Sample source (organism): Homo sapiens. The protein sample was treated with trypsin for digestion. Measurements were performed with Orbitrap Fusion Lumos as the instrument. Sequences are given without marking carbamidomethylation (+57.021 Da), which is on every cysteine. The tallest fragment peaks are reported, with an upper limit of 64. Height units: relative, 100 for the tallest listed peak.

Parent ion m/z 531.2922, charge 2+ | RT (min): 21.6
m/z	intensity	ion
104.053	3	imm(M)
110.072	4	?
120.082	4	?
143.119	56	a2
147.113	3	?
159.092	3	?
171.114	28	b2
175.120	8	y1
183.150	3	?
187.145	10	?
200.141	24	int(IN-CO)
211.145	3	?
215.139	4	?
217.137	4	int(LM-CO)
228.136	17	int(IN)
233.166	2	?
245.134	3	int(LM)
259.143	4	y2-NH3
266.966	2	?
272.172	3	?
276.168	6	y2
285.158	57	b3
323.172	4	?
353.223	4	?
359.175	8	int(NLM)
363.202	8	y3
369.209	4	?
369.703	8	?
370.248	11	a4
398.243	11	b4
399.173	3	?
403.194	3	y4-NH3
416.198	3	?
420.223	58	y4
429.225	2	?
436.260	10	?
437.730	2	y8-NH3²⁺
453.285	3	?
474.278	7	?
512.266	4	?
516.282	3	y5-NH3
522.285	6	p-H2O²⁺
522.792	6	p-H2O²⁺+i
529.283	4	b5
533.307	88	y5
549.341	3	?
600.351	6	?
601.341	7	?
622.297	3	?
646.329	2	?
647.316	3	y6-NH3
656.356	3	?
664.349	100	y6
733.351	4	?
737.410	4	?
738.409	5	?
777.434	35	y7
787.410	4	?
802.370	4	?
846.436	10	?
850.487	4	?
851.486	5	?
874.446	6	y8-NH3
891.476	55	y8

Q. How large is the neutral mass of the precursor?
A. M = (m/z − 1.00728) × 2 = 1060.570 Da.

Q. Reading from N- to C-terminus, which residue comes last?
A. Arginine, written R.

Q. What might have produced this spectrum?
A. GINLMIGSTR, probability 99%

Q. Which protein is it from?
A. ATP-dependent RNA helicase A (DHX9, Q08211), residues 1145 to 1154.